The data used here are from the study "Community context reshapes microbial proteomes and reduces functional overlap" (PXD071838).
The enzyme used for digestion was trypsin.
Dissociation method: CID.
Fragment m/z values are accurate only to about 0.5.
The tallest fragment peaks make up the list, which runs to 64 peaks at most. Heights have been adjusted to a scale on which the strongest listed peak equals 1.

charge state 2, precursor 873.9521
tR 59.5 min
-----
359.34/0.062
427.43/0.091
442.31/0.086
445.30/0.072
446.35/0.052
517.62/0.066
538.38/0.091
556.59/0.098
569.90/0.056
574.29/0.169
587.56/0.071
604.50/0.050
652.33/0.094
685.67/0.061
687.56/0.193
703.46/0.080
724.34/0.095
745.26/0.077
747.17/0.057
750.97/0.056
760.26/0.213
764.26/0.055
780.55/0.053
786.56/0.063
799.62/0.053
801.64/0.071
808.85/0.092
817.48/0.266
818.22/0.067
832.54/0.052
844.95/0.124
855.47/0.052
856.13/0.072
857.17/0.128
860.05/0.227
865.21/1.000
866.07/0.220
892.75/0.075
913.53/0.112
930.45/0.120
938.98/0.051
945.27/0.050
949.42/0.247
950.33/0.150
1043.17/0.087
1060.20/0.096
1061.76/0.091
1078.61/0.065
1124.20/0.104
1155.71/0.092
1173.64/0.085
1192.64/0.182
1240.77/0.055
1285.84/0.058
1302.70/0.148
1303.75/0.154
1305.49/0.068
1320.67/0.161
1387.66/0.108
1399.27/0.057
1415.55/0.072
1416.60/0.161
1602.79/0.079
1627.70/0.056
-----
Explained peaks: y4 (445.30) | y5 (574.29) | y6 (687.56) | y7 (786.56) | y8 (949.42) | y9 (1078.61) | y10 (1192.64) | y11 (1320.67) | y14++ (817.48) | b10 (1173.64) | b11 (1302.70) | b12 (1415.55) | y11-NH3 (1303.75) | b5-NH3 (538.38) | b6-NH3 (652.33) | b10-H2O (1155.71) | a12 (1387.66) | b4 or y4-H2O (427.43) | precursor-H2O++ (865.21) | y8 M+1 (950.33)
Possible sequences:
#1 LPTDQNEYVLEIANK: 0.99
Elemental formula: C77H123N19O27; Calculated mass: 1745.8836 Da; Error: +3.5 ppm; Bonds covered: 10 of 14; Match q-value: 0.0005; From protein: Uncharacterized protein (SAMN02745229_04058, A0A1M6GAR0); Position in protein: 468-482; Taxon: Butyrivibrio fibrisolvens; Measured neutral mass: 1745.890 Da